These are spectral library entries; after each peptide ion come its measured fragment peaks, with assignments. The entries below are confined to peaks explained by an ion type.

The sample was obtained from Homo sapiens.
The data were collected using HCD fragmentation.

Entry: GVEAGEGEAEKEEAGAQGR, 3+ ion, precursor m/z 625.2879
[129.102 999] = a2;
[157.097 581] = b2;
[173.091 62] = internal EA-CO;
[175.118 60] = y1;
[183.077 63] = internal EA-H2O;
[187.071 194] = internal GE;
[201.087 64] = internal EA;
[232.139 57] = y2;
[244.093 74] = internal GEG;
[258.107 91] = internal EAG;
[286.139 229] = b3;
[357.175 61] = b4;
[360.198 94] = y3;
[431.236 72] = y4;
[473.239 93] = y9++;
[488.256 376] = y5;
[537.760 54] = y10++;
[559.293 344] = y6;
[619.617 77] = precursor-NH3+++;
[637.800 86] = y12++;
[666.311 502] = y13++;
[688.335 246] = y7;
[721.826 62] = y14-H2O++;
[730.835 165] = y14++;
[759.343 845] = y15++;
[794.861 787] = y16++;
[817.377 281] = y8;
[850.376 257] = b18++;
[850.877 323] = y17-NH3++;
[859.382 681] = y17++;
[945.474 221] = y9;
[1074.518 98] = y10;
[1145.548 116] = y11
Assignment confidence: firm, 99%

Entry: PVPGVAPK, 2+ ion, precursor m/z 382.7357
[129.102 31] = y1-H2O;
[130.086 11] = y1-NH3;
[147.112 28] = y1;
[155.081 39] = internal PG;
[169.133 708] = a2;
[197.128 202] = b2;
[226.154 65] = y2-H2O;
[244.165 223] = y2;
[254.149 114] = internal VPG;
[284.675 260] = y6++;
[297.191 83] = y3-H2O;
[315.202 91] = y3;
[325.186 206] = internal PGVA;
[414.270 18] = y4;
[422.237 27] = internal PGVAP;
[471.291 70] = y5;
[568.344 999] = y6;
[667.411 33] = y7
Assignment confidence: firm, 99%

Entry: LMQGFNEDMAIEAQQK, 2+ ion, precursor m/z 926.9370
[101.072 681] = imm(Q);
[120.082 209] = imm(F);
[129.103 134] = y1-H2O;
[147.114 257] = y1;
[186.089 188] = internal QG;
[217.138 648] = a2;
[245.133 192] = b2;
[258.147 132] = y2-NH3;
[260.108 261] = internal MQ;
[275.173 126] = y2;
[333.158 108] = internal QGF;
[373.194 303] = b3;
[386.205 267] = y3-NH3;
[403.233 243] = y3;
[474.270 515] = y4;
[603.313 999] = y5;
[716.396 365] = y6;
[787.432 669] = y7;
[795.870 119] = y14-H2O++;
[796.366 223] = y14-NH3++;
[918.474 416] = y8;
[1033.496 392] = y9;
[1162.543 252] = y10;
[1276.597 567] = y11;
[1480.688 662] = y13;
[1591.708 112] = y14-NH3
Assignment confidence: firm, 99%